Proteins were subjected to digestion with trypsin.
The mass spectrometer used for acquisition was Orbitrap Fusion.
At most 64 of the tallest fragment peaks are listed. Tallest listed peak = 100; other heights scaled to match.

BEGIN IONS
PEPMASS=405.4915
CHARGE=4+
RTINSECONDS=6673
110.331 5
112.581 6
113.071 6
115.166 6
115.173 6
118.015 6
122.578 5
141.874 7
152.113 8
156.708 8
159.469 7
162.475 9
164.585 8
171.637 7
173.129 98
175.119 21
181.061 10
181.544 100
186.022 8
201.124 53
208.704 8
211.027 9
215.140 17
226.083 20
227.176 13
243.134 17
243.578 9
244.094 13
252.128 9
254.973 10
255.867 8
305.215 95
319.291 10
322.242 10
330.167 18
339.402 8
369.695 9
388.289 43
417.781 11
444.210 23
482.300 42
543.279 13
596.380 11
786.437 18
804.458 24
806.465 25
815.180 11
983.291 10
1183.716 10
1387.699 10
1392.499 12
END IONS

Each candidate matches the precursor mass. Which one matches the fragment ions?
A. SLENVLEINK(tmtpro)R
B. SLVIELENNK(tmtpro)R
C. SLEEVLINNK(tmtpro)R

A = SLENVLEINK(tmtpro)R. Matched b and y ions stand at 7 for A, 2 for B and 3 for C.

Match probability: 0.99
Ion assignments: 173.129 = a2; 175.119 = y1; 201.124 = b2; 305.215 = intact tag; 330.167 = b3; 417.781 = y4++; 444.210 = b4; 482.300 = y5++; 543.279 = b5